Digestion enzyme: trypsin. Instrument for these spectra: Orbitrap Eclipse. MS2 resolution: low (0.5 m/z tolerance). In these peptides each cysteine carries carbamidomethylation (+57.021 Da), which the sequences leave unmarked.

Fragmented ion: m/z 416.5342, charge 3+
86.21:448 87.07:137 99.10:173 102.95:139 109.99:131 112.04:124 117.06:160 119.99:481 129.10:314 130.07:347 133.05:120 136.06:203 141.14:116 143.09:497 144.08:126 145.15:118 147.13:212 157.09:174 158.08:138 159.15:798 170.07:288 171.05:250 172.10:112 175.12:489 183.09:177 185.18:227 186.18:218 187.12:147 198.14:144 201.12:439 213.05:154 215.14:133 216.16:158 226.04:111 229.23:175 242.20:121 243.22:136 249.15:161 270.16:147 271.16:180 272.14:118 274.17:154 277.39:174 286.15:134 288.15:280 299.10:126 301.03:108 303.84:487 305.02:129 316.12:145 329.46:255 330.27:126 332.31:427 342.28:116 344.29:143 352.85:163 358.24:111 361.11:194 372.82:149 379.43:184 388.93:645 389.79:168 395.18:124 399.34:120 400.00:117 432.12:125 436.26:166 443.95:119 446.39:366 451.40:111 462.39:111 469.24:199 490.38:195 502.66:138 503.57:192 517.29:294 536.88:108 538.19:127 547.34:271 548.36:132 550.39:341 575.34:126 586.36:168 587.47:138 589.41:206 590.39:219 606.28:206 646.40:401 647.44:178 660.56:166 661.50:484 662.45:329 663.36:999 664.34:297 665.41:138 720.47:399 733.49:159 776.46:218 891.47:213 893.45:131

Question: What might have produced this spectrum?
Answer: GSVLDIGHM[Oxidation]M[Oxidation]R - near certain, 99%

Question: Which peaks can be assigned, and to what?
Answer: y1 = 175.12 | y3 = 469.24 | y4 = 606.28 | y4++ = 303.84 | y5 = 663.36 | y5++ = 332.31 | y6 = 776.46 | y6++ = 388.93 | y7 = 891.47 | y7++ = 446.39 | y8++ = 502.66 | a2 = 117.06 | a3 = 216.16 | Imm-L/I = 86.21 | Imm-H = 109.99 | y5 isotope = 664.34